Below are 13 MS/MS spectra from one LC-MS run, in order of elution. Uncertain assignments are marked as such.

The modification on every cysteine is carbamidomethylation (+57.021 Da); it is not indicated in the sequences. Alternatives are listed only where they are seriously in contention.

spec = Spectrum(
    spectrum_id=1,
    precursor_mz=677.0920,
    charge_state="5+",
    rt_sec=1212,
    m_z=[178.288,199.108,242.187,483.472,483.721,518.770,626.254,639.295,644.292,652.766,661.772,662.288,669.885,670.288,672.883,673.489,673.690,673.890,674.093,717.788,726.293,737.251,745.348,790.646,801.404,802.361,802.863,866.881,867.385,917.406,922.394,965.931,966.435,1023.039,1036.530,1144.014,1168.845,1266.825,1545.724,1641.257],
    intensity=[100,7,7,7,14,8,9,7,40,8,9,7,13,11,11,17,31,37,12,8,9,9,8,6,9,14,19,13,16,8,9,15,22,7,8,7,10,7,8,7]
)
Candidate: MAEENKW[Dioxidation]TDNAEPTEDSSDYHVTTSQHAR 0.30; M[Dioxidation]AEENKWTDNAEPTEDSSDYHVTTSQHAR 0.05; something unlisted 0.65
Same sequence; the site is what is uncertain.
Precursor neutral mass: 3380.424 Da
Interpreted peaks (first sequence):
518.77,y9++
626.25,b10++
644.29,y17+++
652.77,b11-H2O++
661.77,b11++
673.49,parent-H2O^5
673.69,parent-NH3^5
673.89,parent-NH3^5 iso1
674.09,parent-NH3^5 iso2
726.29,b12++
802.36,y14++
802.86,y14++ iso1
866.88,y15++
867.39,y15++ iso1
917.41,y16++
965.93,y17++
966.44,y17++ iso1
1036.53,y9

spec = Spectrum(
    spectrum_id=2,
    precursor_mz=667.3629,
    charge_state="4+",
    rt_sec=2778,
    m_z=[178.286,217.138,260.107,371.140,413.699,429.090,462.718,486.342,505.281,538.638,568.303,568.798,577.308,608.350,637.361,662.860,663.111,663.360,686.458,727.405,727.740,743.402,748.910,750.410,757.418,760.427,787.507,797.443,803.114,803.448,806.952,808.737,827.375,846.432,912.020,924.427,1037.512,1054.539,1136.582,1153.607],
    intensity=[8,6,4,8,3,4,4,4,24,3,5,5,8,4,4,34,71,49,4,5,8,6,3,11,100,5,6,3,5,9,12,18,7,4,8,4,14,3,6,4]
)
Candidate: QMQVGGKDPLVPE[Methyl]ENDKTTVIALR[Methyl] 0.35; something unlisted 0.65
Precursor neutral mass: 2665.422 Da
Interpreted peaks:
260.11,b2
371.14,b3-NH3
413.70,b8-H2O++
462.72,b9-NH3++
486.34,y4
505.28,y13+++
568.30,b11-H2O++
568.80,b11-NH3++
577.31,b11++
608.35,y16+++
637.36,y11++
662.86,parent-H2O++++
663.11,parent-NH3++++
663.36,parent-NH3++++ iso1
686.46,y6
727.41,y20+++
727.74,y20+++ iso1
748.91,y13-NH3++
757.42,y13++
760.43,y21+++
787.51,y7
803.11,y22+++
803.45,y22+++ iso1
806.95,y14++
827.38,b8-NH3
912.02,y16++
924.43,b9-NH3
1037.51,b10-NH3
1054.54,b10
1136.58,b11-NH3
1153.61,b11

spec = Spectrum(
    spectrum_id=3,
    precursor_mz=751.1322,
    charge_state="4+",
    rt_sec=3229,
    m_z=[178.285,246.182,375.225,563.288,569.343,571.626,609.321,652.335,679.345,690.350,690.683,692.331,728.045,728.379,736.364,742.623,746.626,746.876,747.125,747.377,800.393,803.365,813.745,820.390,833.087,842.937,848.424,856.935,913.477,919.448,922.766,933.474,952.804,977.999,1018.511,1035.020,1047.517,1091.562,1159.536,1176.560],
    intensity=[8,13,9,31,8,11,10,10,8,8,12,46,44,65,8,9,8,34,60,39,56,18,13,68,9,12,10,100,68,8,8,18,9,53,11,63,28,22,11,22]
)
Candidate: RAVIESE[Methyl]NSAERDQLLENLQEGMEVK 0.30; RAVIESENSAE[Methyl]RDQLLENLQEGMEVK 0.25; RAVIESENSAER[Methyl]DQLLENLQEGMEVK 0.15; RAVIESENSAERD[Methyl]QLLENLQEGMEVK 0.10; something unlisted 0.20
Same sequence; the site is what is uncertain.
Precursor neutral mass: 3000.500 Da
Interpreted peaks (first sequence):
246.18,y2
375.23,y3
563.29,y5
569.34,b5
571.63,b15+++
609.32,b16+++
652.34,b17+++
690.35,b18+++
690.68,b18+++ iso1
692.33,y6
728.05,b19+++
728.38,b19+++ iso1
736.36,b13++
746.63,parent-H2O++++
746.88,parent-NH3++++
747.13,parent-NH3++++ iso1
747.38,parent-NH3++++ iso2
800.39,b14++
803.37,y7-NH3
813.75,b21+++
820.39,y7
848.42,b15-NH3++
856.94,b15++
913.48,b8
919.45,b24+++
933.47,y8
978.00,b17++
1035.02,b18++
1047.52,y9
1091.56,b19++
1159.54,y10-NH3
1176.56,y10

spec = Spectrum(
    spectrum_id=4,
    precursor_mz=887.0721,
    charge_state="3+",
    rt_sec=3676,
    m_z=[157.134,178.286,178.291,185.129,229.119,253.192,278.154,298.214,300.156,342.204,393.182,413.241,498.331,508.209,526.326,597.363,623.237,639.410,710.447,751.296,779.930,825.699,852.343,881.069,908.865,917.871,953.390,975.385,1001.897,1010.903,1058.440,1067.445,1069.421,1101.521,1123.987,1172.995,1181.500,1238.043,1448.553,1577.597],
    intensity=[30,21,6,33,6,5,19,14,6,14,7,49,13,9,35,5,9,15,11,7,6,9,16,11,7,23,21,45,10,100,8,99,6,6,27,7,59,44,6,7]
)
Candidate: ALLDILADEKEN[Ammonia-loss]GPEDTTQDDDMK 0.70; something unlisted 0.30
Precursor neutral mass: 2658.194 Da
Interpreted peaks:
157.13,a2
185.13,b2
229.12,internal-LD
278.15,y2
298.21,b3
300.16,internal-LAD
342.20,internal-LLD
393.18,y3
413.24,b4
498.33,a5
508.21,y4
526.33,b5
623.24,y5
639.41,b6
710.45,b7
751.30,y6
825.70,y22+++
852.34,y7
881.07,parent-H2O+++
908.87,y16-H2O++
917.87,y16++
953.39,y8
975.39,y17++
1001.90,y18-H2O++
1010.90,y18++
1058.44,y19-H2O++
1067.45,y19++
1123.99,y20++
1173.00,y21-NH3++
1181.50,y21++
1238.04,y22++
1448.55,y13
1577.60,y14

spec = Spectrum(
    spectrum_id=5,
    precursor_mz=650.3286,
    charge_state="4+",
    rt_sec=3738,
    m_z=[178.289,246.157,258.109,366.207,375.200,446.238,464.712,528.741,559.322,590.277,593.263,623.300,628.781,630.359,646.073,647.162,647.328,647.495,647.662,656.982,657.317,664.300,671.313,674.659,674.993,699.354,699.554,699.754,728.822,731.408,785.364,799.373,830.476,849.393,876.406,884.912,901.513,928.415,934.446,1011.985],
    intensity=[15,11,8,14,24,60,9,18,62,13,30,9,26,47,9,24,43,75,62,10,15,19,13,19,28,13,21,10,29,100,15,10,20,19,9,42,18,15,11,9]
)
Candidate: ERQEQQEQEAAELQAVTAIAE[Methyl]GR 0.55; ERQEQQEQEAAELQAVTAIAEGR[Methyl] 0.30
Same sequence; the site is what is uncertain.
Species: Escherichia coli
Precursor neutral mass: 2597.285 Da
Interpreted peaks (first sequence):
258.11,internal-QE
366.21,y7++
375.20,y3
446.24,y4
464.71,b7++
528.74,b8++
559.32,y5
593.26,b9++
628.78,b10++
630.36,y6
646.07,parent-NH3++++
664.30,b11++
671.31,b5
728.82,b12++
731.41,y7
785.36,b13++
799.37,b6
830.48,y8
849.39,b14++
876.41,b15-NH3++
884.91,b15++
901.51,y9
928.42,b7
934.45,b16++
1011.99,b18-NH3++

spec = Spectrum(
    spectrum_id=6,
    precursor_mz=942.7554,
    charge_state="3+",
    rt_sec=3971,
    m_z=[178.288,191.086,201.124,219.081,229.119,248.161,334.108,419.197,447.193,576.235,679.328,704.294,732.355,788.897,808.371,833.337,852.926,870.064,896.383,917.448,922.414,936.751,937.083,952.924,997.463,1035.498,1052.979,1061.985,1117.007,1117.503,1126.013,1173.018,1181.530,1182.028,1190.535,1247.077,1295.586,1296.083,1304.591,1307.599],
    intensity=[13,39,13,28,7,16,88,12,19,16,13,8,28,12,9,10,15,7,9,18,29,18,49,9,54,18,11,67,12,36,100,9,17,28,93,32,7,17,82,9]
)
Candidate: SMDLEQECEQLRE[Methyl]ELNETNSETK 0.40; SMDLEQECEQLREE[Methyl]LNETNSETK 0.40; SMDLEQECEQLR[Methyl]EELNETNSETK 0.05
Same sequence; the site is what is uncertain.
Species: Escherichia coli
Precursor neutral mass: 2825.244 Da
Interpreted peaks (first sequence):
191.09,a2
201.12,internal-DL-CO
219.08,b2
229.12,internal-DL
248.16,y2
334.11,b3
419.20,a4
447.19,b4
576.24,b5
679.33,y6
704.29,b6
732.36,y12++
788.90,y13++
808.37,y7
833.34,b7
852.93,y14++
870.06,y21+++
896.38,b14++
917.45,y15++
922.41,y8
936.75,parent-H2O+++
937.08,parent-NH3+++
952.92,b15++
997.46,y16++
1035.50,y9
1052.98,y17-H2O++
1061.99,y17++
1117.01,y18-H2O++
1117.50,y18-NH3++
1126.01,y18++
1173.02,b19-H2O++
1181.53,y19-H2O++
1182.03,y19-H2O++ iso1
1190.54,y19++
1247.08,y20++
1295.59,y21-H2O++
1296.08,y21-NH3++
1304.59,y21++
1307.60,y11

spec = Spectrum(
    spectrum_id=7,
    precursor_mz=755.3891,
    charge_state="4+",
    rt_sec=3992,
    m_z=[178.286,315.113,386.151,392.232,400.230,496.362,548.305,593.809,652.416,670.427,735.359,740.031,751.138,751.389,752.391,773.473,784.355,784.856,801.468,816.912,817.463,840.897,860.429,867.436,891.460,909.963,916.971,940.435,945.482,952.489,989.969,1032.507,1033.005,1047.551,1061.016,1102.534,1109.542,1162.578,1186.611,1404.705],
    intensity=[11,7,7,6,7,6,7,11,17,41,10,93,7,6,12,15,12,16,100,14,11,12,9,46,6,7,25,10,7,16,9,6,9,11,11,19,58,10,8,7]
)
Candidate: RILLSSMPGCAVTEVEIDGVLHE[Methyl]YSTK 0.80; something unlisted 0.20
Precursor neutral mass: 3017.527 Da
Interpreted peaks:
315.11,internal-PGC
386.15,internal-PGCA
392.23,b7-H2O++
496.36,b4
593.81,b11++
652.42,b6-H2O
670.43,b6
740.03,y20+++
751.14,parent-NH3++++
751.39,parent-NH3++++ iso1
752.39,y13++
773.47,a7
801.47,b7
816.91,y14++
867.44,y15++
891.46,y7
916.97,y16++
952.49,y17++
1032.51,y18++
1033.01,y18++ iso1
1047.55,y9
1061.02,y19++
1109.54,y20++
1162.58,y10
1186.61,b11
1404.71,y12

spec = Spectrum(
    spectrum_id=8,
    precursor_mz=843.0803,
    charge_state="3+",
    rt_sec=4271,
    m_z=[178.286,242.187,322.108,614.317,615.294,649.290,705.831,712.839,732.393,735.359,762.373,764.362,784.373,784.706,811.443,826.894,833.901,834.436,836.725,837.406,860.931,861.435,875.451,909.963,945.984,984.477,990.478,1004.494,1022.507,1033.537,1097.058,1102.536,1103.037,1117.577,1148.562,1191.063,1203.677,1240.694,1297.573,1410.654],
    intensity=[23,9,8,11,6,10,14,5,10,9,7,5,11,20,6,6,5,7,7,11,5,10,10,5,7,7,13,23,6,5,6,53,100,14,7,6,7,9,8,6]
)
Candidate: NTLLHEQWCDLLEE[Methyl]NSVDAVK 0.20; NTLLHEQWCDLLE[Methyl]ENSVDAVK 0.20; something unlisted 0.60
Same sequence; the site is what is uncertain.
Precursor neutral mass: 2526.219 Da
Interpreted peaks (first sequence):
649.29,b10++
705.83,b11++
732.39,y7
762.37,b12++
826.89,b13++
837.41,parent-NH3+++
875.45,y8
1004.49,y9
1022.51,b8
1117.58,y10
1191.06,b20++
1297.57,b10
1410.65,b11

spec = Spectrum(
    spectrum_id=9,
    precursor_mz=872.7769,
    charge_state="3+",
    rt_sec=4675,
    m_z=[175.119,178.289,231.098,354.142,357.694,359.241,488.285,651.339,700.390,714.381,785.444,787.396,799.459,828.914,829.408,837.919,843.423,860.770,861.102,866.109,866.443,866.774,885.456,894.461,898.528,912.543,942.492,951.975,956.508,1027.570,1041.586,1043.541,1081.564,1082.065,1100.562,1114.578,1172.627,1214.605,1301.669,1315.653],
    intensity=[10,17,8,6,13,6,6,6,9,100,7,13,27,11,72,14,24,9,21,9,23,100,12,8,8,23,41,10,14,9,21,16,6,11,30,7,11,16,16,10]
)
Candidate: no peptide assigned
Precursor neutral mass: 2615.309 Da

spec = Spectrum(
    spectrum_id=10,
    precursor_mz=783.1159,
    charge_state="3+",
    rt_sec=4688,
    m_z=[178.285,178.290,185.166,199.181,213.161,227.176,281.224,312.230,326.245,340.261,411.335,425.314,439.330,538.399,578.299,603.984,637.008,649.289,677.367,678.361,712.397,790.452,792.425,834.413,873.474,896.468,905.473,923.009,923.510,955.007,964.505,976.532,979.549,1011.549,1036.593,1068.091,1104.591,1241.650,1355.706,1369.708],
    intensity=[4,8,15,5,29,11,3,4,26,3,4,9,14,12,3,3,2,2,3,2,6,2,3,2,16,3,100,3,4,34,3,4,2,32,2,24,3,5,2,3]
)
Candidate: VLIIVPETLQHQWLVE[Methyl]M[Oxidation]LR 0.85; something unlisted 0.15
Matched intensity: 89%
Species: Escherichia coli
Precursor neutral mass: 2346.326 Da
Order not shown by the fragments: V1-L2, P6-E7, T8-L9, E16-R19
Interpreted peaks:
185.17,a2
199.18,internal-LI-CO
213.16,b2
227.18,internal-LI
326.25,b3
340.26,internal-LII
411.34,a4
439.33,b4
538.40,b5
578.30,y4
677.37,y5
712.40,y17+++
790.45,y6
792.43,y12++
873.47,y14-CH4SO++
896.47,y14-H2O++
905.47,y14++
923.01,y15-CH4SO++
923.51,y15-CH4SO++ iso1
955.01,y15++
976.53,y7
979.55,y16-CH4SO++
1011.55,y16++
1068.09,y17++
1104.59,y8
1241.65,y9
1369.71,y10

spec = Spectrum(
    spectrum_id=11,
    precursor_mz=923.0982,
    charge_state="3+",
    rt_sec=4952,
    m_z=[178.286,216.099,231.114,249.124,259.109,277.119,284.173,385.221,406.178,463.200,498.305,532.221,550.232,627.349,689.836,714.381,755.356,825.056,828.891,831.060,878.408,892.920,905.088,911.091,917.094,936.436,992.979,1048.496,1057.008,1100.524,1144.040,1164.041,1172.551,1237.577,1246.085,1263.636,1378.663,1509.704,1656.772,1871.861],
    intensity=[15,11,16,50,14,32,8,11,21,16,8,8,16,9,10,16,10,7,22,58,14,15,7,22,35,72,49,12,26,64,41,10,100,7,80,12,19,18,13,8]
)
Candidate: EFFGSSQLSQFMDQNN[Ammonia-loss]PLSEITHK 0.30; EFFGSSQLSQFMDQN[Ammonia-loss]NPLSEITHK 0.30; EFFGSSQLSQFMDQ[Ammonia-loss]NNPLSEITHK 0.10; something unlisted 0.30
Same sequence; the site is what is uncertain.
Precursor neutral mass: 2766.273 Da
Interpreted peaks (first sequence):
216.10,internal-SQ
249.12,a2
259.11,b2-H2O
277.12,b2
284.17,y2
385.22,y3
406.18,b3-H2O
463.20,b4-H2O
498.31,y4
550.23,b5-H2O
627.35,y5
689.84,y12++
714.38,y6
755.36,y13++
828.89,y14++
831.06,y22+++
878.41,b8-H2O
892.92,y15++
917.09,parent-H2O+++
936.44,y16++
992.98,y17++
1048.50,y18-NH3++
1057.01,y18++
1100.52,y19++
1144.04,y20++
1164.04,y21-NH3++
1172.55,y21++
1237.58,y22-NH3++
1246.09,y22++
1263.64,y11
1378.66,y12
1509.70,y13
1656.77,y14
1871.86,y16

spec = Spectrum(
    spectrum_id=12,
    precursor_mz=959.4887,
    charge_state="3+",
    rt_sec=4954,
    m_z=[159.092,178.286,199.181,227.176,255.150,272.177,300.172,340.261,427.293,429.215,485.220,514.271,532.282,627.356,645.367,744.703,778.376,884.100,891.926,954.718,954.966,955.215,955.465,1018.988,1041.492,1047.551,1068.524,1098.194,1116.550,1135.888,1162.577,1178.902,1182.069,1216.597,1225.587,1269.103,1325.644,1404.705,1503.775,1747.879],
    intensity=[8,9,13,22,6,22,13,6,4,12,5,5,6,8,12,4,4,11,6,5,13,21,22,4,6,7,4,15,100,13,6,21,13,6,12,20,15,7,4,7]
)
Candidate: ILLSSMPGCAVTE[Methyl]VEIDGVLHE[Methyl]YSTK 0.40; something unlisted 0.60
Precursor neutral mass: 2875.444 Da
Interpreted peaks:
199.18,a2
227.18,b2
340.26,b3
427.29,b4
485.22,internal-PGCAV
627.36,b6-H2O
645.37,b6
778.38,y6
884.10,y24+++
1047.55,y9
1116.55,y20++
1162.58,y10
1182.07,y21++
1225.59,y22++
1269.10,y23++
1325.64,y24++
1404.71,y12
1503.78,y13
1747.88,y15

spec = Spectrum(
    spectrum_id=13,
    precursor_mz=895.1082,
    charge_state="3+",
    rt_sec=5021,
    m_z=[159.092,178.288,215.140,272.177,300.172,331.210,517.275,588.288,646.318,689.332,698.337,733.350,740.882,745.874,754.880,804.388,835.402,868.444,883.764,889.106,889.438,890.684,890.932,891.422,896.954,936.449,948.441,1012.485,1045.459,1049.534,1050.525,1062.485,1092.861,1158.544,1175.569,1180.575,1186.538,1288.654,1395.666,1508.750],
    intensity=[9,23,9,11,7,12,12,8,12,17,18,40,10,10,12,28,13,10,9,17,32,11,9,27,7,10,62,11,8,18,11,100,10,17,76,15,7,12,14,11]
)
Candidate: IEKDWYTLMNTIINGSASEADAAR[Methyl] 0.70; IEKDWYTLMNTIINGSASEAD[Methyl]AAR 0.15; something unlisted 0.15
Same sequence; the site is what is uncertain.
Species: Escherichia coli
Precursor neutral mass: 2682.303 Da
Interpreted peaks (first sequence):
159.09,Imm-W
215.14,a2
331.21,y3
517.28,y5
588.29,y12++
646.32,y6
689.33,b11-H2O++
698.34,b11++
733.35,y7
745.87,b12-H2O++
754.88,b12++
804.39,y8
835.40,b6
868.44,b14++
889.11,parent-H2O+++
889.44,parent-NH3+++
891.42,y9
896.95,b15++
936.45,b7
948.44,y10
1045.46,y11-NH3
1049.53,b8
1062.49,y11
1158.54,y12-NH3
1175.57,y12
1180.58,b9
1288.65,y13
1395.67,b11
1508.75,b12

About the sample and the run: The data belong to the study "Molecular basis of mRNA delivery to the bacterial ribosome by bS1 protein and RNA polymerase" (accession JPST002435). Taxonomy: Escherichia coli. Conditions of this sample: fraction: peptide SEC fraction 7. Digestion of the proteins employed trypsin. Recorded with HCD fragmentation (instrument: Orbitrap Fusion Lumos).